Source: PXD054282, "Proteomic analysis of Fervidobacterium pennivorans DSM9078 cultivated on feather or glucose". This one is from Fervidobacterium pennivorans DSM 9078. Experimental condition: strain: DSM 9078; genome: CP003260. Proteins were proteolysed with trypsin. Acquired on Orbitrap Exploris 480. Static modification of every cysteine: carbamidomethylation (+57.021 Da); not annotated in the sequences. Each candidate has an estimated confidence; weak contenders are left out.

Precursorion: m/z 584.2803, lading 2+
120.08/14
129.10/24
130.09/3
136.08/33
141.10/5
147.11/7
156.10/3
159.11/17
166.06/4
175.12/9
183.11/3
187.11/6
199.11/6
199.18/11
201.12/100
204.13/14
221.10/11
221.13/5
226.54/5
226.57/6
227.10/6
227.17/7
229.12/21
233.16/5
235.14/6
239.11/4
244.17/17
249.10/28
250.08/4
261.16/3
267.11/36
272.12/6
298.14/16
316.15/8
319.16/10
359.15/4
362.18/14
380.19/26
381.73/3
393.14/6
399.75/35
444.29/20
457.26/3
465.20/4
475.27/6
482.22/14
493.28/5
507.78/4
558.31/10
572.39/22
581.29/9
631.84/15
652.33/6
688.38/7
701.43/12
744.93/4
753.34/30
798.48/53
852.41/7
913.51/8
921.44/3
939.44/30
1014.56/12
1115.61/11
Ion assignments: y1 +K (147.11) | y2 +G (204.13) | y3 +D (319.16) | y4 +Y (482.22) | y5 +V (581.29) | y7 +GD (753.34) | y8 +V (852.41) | y9 +S (939.44) | b2 +DI (229.12) | b3 +S (316.15) | y1-18 (129.10) | y1-17 (130.09) | y2-17 (187.11) | y9-18 (921.44) | b3-18 (298.14) | a2 (201.12) | int. VGD (272.12) | imm. Y (136.08)
Proposed sequence: DISVGDVYDGK - 99%
Calculated monoisotopic mass: 1166.5455 Da
Cleavages seen: 8 of 10
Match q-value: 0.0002
Protein match: Polyribonucleotide nucleotidyltransferase (pnp, H9U9Z9)
Location: 624-634
Protein's organism: Fervidobacterium pennivorans
Precursor neutral mass: 1166.546 Da
Residues the ladder does not order: D1-I2, G5-D6